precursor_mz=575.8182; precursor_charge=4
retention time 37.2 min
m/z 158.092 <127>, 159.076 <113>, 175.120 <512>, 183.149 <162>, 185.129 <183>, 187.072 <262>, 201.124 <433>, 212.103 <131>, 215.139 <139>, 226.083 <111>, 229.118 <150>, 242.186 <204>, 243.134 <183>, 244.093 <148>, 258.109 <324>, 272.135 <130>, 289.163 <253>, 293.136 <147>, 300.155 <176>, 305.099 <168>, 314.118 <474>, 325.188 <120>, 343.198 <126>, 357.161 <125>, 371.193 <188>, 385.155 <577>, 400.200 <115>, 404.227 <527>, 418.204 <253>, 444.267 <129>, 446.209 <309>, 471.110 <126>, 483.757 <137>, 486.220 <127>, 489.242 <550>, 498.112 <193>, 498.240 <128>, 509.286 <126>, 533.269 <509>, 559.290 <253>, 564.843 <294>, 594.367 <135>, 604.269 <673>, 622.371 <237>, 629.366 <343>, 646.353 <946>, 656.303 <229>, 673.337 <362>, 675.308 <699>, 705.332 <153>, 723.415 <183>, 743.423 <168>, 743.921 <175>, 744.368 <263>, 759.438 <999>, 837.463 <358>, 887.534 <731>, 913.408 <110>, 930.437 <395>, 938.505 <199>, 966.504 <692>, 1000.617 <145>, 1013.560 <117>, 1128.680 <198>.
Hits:
- KMADLNAADLEGAIKIIEGTAR [90%]
PTMs: none; Theoretical neutral mass: 2299.2206 Da; Explained intensity: 56%; Bonds covered: 15 of 21; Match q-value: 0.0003; Source protein: Large ribosomal subunit protein uL11 (rplK, A0A0K2G9T3); Protein's organism: Nitrospira moscoviensis; Measured neutral mass: 2299.244 Da
Assignments:
759.438 y(7)
646.353 y(6)
887.534 y(8)
404.227 y(4)
175.120 y(1)
533.269 y(5)
201.124 int. DL-CO
930.437 b(9)
673.337 b(6)
629.366 y(12)++
258.109 int. AAD
446.209 b(4)
564.843 y(11)++
744.368 b(7)
187.072 int. AD
559.290 b(5)
656.303 b(6)-NH3
242.186 int. IK
1128.680 y(11)
371.193 int. AADL
185.129 int. AI
243.134 int. LE
300.155 int. ADL
743.921 y(14)++ M+1
743.423 y(14)++
229.118 int. DL
1000.617 y(9)
215.139 int. LE-CO
444.267 y(8)++
158.092 y(1)-NH3
159.076 int. GT
913.408 b(9)-NH3

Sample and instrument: Sample from Nitrospira moscoviensis. The sample: strain: M-1; genome: NZ_CP011801.1; material: cells; medium: NOB mineral salts medium with nitrite; setting: membrane bioreactor, steady state; extract: membrane protein fraction (DDM solubilised). Proteolytic enzyme: trypsin. The data come from Q Exactive.